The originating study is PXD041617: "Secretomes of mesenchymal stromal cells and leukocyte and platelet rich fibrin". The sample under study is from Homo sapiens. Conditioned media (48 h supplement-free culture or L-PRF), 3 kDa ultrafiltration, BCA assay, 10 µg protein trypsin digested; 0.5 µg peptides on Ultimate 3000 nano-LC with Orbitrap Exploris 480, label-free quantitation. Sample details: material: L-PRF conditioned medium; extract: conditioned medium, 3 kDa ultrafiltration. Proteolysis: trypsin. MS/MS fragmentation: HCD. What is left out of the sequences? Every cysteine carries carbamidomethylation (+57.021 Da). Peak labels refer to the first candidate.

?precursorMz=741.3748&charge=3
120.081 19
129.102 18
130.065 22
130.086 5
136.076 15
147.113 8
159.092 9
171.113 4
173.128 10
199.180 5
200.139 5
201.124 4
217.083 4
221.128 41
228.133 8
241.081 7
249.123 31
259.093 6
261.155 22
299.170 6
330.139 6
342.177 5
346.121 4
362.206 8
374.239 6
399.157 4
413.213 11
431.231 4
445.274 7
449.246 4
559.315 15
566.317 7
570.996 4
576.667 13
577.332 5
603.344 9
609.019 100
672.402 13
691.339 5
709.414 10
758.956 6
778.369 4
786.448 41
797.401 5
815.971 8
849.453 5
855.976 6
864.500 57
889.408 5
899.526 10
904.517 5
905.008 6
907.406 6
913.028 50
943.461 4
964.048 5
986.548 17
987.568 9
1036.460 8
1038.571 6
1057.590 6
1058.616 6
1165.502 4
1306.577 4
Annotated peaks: 120.081 (imm(F)), 129.102 (y1-H2O), 130.086 (y1-NH3), 147.113 (y1), 221.128 (a2), 249.123 (b2), 261.155 (y2), 299.170 (internal LNA), 330.139 (internal SGGQ), 342.177 (internal NLN), 346.121 (internal SEE), 362.206 (b3), 374.239 (y3), 413.213 (internal NLNA), 431.231 (b4-H2O), 445.274 (y4), 449.246 (b4), 559.315 (y5), 672.402 (y6), 691.339 (b7), 778.369 (b8), 786.448 (y7), 889.408 (b9-H2O), 899.526 (y8), 907.406 (b9), 986.548 (y9), 1036.460 (b10), 1057.590 (y10), 1165.502 (b11)
Plausible peptides:
- TFLSGGQSEEEASINLNAINK - 0.90
Theoretical neutral mass: 2221.0863 Da
Share of listed intensity explained: 44%
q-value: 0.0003
Source protein: Fructose-bisphosphate aldolase A (ALDOA, P04075)
Residues: 269-289
Measured neutral mass: 2221.103 Da
Residues whose order the peaks leave open: T1-F2, G5-Q7